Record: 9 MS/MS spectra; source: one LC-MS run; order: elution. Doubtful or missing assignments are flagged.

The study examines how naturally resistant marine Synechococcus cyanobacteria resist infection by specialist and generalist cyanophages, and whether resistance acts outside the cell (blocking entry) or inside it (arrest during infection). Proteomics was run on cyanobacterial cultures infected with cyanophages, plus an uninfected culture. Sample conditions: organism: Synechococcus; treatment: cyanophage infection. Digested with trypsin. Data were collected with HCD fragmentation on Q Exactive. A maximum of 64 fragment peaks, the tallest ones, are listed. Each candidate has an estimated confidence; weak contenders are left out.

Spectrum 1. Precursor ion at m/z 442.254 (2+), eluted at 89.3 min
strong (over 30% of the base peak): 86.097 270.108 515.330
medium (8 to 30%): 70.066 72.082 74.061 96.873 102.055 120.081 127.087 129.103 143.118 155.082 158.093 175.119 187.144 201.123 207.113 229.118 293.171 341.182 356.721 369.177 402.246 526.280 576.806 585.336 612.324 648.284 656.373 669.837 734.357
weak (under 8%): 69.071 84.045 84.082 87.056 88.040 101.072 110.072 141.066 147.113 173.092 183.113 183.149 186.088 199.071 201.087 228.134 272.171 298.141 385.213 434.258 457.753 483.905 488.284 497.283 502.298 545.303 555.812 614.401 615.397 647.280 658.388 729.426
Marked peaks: [(72.082, "immonium V"), (84.045, "a1"), (86.097, "immonium L/I"), (87.056, "immonium N"), (101.072, "immonium Q"), (158.093, "y1-NH3"), (175.119, "y1"), (199.071, "b2"), (270.108, "b3"), (341.182, "a4"), (369.177, "b4"), (515.330, "y4"), (614.401, "y5")]
Ranked matches:
#1 [Gln->pyro-Glu]-QSAVNLIR (prob. 30%)
#2 another sequence or form (prob. 70%)

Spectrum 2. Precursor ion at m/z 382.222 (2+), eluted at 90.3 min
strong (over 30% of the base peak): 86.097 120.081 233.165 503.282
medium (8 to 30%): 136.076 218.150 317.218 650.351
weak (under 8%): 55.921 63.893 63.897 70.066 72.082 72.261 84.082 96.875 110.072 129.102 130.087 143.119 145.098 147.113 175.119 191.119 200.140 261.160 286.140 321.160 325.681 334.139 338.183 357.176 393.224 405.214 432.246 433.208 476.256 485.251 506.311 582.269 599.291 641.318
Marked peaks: none made
Ranked matches: unknown

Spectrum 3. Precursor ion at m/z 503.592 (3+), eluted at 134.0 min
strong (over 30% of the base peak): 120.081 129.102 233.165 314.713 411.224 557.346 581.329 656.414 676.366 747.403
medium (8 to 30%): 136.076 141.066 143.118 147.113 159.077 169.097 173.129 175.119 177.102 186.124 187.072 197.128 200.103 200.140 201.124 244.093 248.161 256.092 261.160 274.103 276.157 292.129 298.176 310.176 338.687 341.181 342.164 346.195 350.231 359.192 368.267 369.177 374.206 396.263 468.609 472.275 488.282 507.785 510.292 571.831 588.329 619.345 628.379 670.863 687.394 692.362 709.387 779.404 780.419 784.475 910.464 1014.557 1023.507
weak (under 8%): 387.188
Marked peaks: none made
Ranked matches: unknown

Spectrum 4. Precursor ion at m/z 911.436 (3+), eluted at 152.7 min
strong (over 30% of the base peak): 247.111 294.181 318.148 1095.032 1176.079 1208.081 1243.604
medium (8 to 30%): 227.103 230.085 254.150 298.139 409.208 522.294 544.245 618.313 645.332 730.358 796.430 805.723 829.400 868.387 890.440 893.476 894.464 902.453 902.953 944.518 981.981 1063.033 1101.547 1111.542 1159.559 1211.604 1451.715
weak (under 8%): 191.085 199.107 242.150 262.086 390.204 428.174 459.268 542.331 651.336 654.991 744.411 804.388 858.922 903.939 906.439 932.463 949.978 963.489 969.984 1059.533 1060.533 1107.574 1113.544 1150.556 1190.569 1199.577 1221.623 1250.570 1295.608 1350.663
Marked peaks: [(199.107, "int. PE-CO"), (227.103, "int. PE"), (247.111, "b2"), (254.150, "b3-CH4SO"), (298.139, "int. APE"), (318.148, "b3"), (390.204, "y7^2+"), (544.245, "b5"), (805.723, "y21^3+"), (829.400, "y22^3+"), (949.978, "y17-CH4SO^2+"), (963.489, "y9"), (981.981, "y17^2+"), (1063.033, "y19-CH4SO^2+"), (1095.032, "y19^2+"), (1150.556, "y20-H2O^2+"), (1159.559, "y20^2+"), (1176.079, "y21-CH4SO^2+"), (1199.577, "y21-NH3^2+"), (1208.081, "y21^2+"), (1211.604, "y22-CH4SO^2+"), (1243.604, "y22^2+")]
Ranked matches:
#1 VM[Oxidation]APEPEPM[Oxidation]VELEREPSALEAYGR (prob. 90%)
Modified residues: oxidation on M2 and oxidation on M9

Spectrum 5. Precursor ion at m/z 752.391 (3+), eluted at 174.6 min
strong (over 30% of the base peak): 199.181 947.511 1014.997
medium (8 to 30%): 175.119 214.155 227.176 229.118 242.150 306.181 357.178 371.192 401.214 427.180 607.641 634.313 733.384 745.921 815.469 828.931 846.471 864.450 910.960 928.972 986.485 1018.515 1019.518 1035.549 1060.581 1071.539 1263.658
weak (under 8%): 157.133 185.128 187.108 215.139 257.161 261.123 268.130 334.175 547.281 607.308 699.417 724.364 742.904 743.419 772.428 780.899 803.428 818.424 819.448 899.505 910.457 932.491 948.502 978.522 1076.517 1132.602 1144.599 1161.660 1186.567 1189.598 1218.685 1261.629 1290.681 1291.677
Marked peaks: [(175.119, "y1"), (199.181, "a2"), (227.176, "b2"), (357.178, "int. LEGG"), (828.931, "y15^2+"), (864.450, "y16^2+"), (928.972, "y17^2+"), (986.485, "y18^2+"), (1014.997, "y19^2+")]
Ranked matches:
#1 LLGDEATEELLEGGTPEGLRR (prob. 90%)
Modified residues: none
Apparently also in the isolation window: DVETITLVSVTGDR, 2+, precursor 752.90. Ions: y5 547.281, y6 634.313, y7 733.384, y8 846.471, y9 947.511

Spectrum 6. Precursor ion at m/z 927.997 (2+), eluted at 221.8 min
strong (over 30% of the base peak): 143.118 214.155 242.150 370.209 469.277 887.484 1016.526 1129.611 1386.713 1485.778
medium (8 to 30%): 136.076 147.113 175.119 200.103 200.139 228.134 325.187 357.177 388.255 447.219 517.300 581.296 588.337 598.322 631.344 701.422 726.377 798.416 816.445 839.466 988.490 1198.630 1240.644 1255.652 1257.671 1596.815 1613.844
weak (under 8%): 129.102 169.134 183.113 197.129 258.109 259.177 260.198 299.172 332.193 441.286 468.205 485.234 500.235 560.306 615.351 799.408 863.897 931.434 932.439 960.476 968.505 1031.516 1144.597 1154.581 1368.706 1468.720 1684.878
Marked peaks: none made
Ranked matches: not identified

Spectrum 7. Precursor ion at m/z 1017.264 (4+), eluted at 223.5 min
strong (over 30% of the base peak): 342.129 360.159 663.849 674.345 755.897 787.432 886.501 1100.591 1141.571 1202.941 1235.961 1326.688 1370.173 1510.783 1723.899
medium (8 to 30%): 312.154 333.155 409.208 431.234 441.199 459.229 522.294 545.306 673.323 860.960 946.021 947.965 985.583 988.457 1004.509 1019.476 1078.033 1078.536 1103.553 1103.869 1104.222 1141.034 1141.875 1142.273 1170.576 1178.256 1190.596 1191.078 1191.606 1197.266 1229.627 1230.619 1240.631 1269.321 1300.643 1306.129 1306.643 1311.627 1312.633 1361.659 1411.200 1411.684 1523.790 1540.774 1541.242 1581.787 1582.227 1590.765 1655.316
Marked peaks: none made
Ranked matches: no reliable match

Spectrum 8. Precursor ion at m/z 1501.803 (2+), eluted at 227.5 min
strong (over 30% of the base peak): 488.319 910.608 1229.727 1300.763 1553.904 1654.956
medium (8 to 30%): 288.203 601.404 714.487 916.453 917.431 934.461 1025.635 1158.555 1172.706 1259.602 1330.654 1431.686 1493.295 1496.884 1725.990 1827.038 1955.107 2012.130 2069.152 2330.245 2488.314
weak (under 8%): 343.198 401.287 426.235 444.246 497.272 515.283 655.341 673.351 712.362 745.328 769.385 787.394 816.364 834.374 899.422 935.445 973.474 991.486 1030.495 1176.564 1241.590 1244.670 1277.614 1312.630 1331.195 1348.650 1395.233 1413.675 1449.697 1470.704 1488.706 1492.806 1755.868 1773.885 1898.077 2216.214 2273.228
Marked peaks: none made
Ranked matches: unknown

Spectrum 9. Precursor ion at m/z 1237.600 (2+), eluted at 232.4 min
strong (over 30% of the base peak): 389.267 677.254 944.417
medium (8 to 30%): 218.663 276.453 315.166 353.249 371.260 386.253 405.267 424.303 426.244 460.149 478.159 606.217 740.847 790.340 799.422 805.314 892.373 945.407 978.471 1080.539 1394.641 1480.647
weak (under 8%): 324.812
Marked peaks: none made
Ranked matches: unknown